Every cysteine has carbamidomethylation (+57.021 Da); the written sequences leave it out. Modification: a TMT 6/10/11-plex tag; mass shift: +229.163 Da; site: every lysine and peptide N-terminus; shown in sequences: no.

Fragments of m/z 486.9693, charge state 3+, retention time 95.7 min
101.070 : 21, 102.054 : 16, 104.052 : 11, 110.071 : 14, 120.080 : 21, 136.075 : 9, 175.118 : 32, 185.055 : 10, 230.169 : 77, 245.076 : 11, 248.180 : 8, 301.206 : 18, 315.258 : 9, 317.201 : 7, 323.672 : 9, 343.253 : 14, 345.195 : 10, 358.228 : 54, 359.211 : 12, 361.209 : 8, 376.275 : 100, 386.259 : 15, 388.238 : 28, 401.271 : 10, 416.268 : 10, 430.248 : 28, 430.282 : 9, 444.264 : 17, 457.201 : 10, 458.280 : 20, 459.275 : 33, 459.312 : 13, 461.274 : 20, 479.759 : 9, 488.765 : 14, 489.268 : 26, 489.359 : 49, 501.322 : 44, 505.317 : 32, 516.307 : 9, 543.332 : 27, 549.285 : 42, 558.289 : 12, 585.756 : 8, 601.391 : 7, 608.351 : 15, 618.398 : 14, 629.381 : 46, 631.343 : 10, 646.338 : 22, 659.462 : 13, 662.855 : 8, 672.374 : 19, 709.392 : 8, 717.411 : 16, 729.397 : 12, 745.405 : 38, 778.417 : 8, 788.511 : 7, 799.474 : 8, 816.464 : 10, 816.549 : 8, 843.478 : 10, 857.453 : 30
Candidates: {"DVVEQGLLK": "99%"}
Elemental formula: C60[13C]8H117N13[15N]2O19
Precursor mass error: +0.1 ppm
Matched intensity: 31%
Cleavages seen: 8 of 8
Protein: MYB binding protein 1a (MYBBP1A, A0ABI8AC58)
Protein positions: 290-298
Protein's organism: Felis catus
Observed mass: 1457.886 Da
Assigned peaks:
imm. Q	101.070
imm. E	102.054
tag ion	230.169
a1	317.201
b1	345.195
y1	376.275
a2	416.268
b2	444.264
y2	489.359
b3	543.332
y4	659.462
b4	672.374
b6	857.453

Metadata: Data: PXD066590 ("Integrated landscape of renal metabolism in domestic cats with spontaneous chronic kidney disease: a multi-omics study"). Derived from Felis catus. Recorded for this sample: material: kidney cortex. The protease here was trypsin. Recorded on Orbitrap Fusion Lumos.